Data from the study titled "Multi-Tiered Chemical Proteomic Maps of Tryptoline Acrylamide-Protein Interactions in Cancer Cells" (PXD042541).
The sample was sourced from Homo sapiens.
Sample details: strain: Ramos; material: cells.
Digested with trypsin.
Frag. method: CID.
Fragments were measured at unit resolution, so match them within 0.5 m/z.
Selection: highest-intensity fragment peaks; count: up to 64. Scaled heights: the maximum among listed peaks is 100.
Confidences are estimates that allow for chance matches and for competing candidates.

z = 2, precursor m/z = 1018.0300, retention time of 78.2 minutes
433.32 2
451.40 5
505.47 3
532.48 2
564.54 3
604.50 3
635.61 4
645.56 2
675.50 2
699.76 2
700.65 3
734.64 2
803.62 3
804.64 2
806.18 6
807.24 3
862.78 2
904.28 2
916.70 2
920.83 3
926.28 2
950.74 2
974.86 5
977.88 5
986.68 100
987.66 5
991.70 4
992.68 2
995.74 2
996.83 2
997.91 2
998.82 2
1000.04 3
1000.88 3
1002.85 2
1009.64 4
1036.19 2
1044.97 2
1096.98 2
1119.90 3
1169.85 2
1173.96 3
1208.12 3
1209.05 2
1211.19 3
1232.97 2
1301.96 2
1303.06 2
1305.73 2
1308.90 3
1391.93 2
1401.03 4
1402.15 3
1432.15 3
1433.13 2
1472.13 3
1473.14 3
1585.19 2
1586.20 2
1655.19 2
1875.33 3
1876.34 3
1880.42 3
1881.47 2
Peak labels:
b1 433.32
b2 532.48
b9 1308.90
Top hit: [+304.2071]-QVIFSAEQTYELM[+15.9949]R
Assignment confidence: strong
Lower-ranked matches: none close
Modifications: a TMTpro tag on the N-terminus and oxidation on M13 | Mass error: +1.9 ppm | Matched intensity: 2% | Cleavages seen: 3 of 13 | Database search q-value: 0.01 | Measured neutral mass: 2034.045 Da | Order not fixed by the main ion series: I3-T9, Y10-R14